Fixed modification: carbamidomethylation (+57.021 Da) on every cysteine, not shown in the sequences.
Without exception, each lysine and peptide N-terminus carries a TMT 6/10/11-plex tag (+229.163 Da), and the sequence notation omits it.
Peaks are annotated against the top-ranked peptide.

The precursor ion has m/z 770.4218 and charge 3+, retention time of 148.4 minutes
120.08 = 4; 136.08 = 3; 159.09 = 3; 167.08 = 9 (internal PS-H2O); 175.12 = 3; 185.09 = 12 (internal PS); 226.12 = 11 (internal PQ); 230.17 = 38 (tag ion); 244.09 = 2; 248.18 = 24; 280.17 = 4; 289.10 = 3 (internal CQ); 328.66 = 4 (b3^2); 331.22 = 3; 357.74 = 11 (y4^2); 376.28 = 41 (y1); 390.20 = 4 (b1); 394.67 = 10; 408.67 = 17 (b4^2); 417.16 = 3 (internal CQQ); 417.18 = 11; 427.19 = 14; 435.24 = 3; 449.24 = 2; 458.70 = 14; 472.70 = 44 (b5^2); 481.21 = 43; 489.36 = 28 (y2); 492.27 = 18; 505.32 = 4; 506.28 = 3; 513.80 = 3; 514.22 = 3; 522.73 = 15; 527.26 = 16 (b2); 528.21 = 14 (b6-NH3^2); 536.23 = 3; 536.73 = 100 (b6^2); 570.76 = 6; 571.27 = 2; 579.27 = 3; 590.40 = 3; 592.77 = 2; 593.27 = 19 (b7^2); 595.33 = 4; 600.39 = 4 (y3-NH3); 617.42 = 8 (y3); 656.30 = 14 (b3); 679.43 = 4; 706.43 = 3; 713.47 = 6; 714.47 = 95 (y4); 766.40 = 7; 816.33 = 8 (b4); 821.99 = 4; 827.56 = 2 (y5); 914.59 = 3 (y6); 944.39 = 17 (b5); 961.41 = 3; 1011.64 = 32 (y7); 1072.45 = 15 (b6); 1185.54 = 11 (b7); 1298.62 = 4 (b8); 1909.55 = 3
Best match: CHECQQLLPSIPQLK 0.99
Mods: only the fixed ones
Formula: C95[13C]8H171N25[15N]2O28S2
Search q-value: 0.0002
Taxon: Homo sapiens
Neutral mass: 2308.244 Da
Stretches of unproven order: none

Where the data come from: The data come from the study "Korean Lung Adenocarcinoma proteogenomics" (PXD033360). Sample organism: Homo sapiens. Sample conditions: material: lung tissue; clinical group: never-smoker lung adenocarcinoma without EGFR or ALK alteration; extract: tryptic peptides, high-pH reversed-phase fraction, global proteome; fraction: 9. The proteins were cleaved with trypsin. Note that the data were acquired on Q Exactive with HCD fragmentation.